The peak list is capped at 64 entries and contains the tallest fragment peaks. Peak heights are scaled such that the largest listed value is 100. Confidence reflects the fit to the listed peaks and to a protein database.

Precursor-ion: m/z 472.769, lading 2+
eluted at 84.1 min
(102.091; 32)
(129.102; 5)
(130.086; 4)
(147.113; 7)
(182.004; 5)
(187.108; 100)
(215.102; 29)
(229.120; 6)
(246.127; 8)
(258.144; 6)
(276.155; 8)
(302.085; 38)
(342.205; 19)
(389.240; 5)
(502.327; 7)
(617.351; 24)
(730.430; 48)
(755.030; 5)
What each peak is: y1-H2O = 129.102; y1-NH3 = 130.086; y1 = 147.113; a2 = 187.108; b2 = 215.102; int. ID = 229.120; y2-H2O = 258.144; y2 = 276.155; int. IDL = 342.205; y3 = 389.240; y4 = 502.327; y5 = 617.351; y6 = 730.430
Candidate: DVIDLIEK
Probability correct: 99%
Also possible: none
Chemical formula: C42H73N9O15; Calculated mass: 943.5226 Da; Protein match: Uncharacterized protein (BSQ49_06360, A0A3S6QUG3); Residues: 6-13; Observed mass: 943.523 Da

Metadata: Protein digestion was performed with trypsin. How were the spectra acquired? On Q Exactive HF, using HCD.